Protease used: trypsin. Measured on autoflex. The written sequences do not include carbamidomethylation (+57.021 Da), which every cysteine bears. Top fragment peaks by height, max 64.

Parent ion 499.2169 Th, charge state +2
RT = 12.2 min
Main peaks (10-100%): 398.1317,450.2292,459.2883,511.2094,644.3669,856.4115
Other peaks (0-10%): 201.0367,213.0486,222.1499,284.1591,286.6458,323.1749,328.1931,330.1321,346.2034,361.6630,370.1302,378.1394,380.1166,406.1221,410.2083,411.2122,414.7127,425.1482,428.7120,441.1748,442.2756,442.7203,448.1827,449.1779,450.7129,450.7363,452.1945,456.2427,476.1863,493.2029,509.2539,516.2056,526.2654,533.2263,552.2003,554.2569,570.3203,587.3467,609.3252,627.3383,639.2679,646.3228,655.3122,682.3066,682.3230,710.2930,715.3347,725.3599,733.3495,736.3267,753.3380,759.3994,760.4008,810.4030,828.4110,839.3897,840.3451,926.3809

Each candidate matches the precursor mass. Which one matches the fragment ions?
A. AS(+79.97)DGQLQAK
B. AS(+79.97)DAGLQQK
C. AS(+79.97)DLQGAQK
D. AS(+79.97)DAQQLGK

A
Matches (b and y ions) = 6 for A, 3 for B, 4 for C and 3 for D.

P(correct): 0.99
Peak identities: 328.1931 = y3-H2O | 346.2034 = y3 | 414.7127 = y8-H3PO4^2 | 441.1748 = b5-H3PO4 | 450.2292 = parent-H3PO4^2 | 459.2883 = y4 | 554.2569 = b6-H3PO4 | 570.3203 = y5-NH3 | 587.3467 = y5 | 627.3383 = y6-NH3 | 644.3669 = y6 | 682.3230 = b7-H3PO4 | 753.3380 = b8-H3PO4 | 759.3994 = y7 | 828.4110 = y8-H3PO4 | 926.3809 = y8